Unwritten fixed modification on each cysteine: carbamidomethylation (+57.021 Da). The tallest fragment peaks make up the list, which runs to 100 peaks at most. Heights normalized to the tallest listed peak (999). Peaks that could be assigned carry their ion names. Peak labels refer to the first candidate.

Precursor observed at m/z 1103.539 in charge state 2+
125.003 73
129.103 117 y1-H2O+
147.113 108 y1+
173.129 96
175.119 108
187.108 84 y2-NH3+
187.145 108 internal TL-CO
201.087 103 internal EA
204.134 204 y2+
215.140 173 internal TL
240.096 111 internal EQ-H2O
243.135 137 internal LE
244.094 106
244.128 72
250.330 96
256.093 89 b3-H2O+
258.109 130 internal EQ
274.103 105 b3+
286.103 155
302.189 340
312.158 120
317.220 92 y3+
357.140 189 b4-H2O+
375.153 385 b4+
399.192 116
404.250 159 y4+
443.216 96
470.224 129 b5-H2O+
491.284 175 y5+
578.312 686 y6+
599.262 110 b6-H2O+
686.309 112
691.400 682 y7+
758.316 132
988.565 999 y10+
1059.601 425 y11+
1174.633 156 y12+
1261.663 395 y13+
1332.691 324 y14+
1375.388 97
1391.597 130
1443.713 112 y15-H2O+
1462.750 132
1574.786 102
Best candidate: ASDTLEQEASDAPSILSSSLGK, high, 99%
Mods: none; Intensity explained: 76%; Bonds covered: 14 of 21; Protein match: Uncharacterized protein (PHATRDRAFT_47811, B7G500); Protein positions: 258-279; Measured neutral mass: 2205.063 Da; Order not fixed by the main ion series: A1-D3, L5-E8, P13-I15

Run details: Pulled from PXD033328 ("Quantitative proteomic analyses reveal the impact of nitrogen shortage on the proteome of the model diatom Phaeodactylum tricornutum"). Sample from Phaeodactylum tricornutum. Conditions of this sample: strain: Pt1 CCMP2561; material: cells; time: 7 days. The enzyme used for digestion was trypsin. The spectra come from Q Exactive HF, and fragmentation was by HCD.